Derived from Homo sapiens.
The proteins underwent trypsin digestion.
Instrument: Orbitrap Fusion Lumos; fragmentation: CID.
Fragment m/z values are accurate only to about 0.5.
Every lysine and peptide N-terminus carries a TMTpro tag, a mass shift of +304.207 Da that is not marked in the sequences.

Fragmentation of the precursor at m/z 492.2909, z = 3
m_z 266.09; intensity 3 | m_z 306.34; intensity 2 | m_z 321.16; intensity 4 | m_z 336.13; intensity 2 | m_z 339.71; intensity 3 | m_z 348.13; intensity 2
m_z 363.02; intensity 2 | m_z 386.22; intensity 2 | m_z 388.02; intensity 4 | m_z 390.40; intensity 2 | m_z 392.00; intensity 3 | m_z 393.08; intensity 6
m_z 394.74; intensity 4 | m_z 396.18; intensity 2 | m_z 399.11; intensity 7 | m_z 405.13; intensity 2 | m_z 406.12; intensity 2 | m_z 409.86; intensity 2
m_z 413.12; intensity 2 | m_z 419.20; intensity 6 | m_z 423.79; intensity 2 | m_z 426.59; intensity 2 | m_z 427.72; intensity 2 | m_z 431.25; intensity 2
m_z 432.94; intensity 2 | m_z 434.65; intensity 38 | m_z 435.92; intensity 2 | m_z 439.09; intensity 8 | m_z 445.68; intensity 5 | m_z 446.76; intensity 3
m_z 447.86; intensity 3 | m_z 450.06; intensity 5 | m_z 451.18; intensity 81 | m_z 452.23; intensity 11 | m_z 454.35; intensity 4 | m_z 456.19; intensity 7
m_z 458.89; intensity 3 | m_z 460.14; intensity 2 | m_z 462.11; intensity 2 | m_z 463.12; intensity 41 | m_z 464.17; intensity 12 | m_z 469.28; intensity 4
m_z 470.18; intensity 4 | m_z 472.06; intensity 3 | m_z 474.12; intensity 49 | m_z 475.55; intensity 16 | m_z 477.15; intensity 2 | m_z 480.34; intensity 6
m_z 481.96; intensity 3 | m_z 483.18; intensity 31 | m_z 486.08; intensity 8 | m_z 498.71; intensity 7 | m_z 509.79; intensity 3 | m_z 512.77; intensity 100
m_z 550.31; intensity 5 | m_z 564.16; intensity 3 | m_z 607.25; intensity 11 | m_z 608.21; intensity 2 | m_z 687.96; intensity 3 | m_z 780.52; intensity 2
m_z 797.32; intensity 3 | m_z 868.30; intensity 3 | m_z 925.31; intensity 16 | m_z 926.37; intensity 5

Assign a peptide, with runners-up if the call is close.
MVDFAGVK
Chance of being right: 0.99

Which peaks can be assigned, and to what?
y4++: 339.71
b5++: 434.65
y1: 451.18
y1 13C: 452.23
b6++: 463.12
precursor-H2O+++: 486.08
b7++: 512.77
y2: 550.31
y3: 607.25
y3 13C: 608.21
b4: 797.32
b5: 868.30
b6: 925.31
b6 13C: 926.37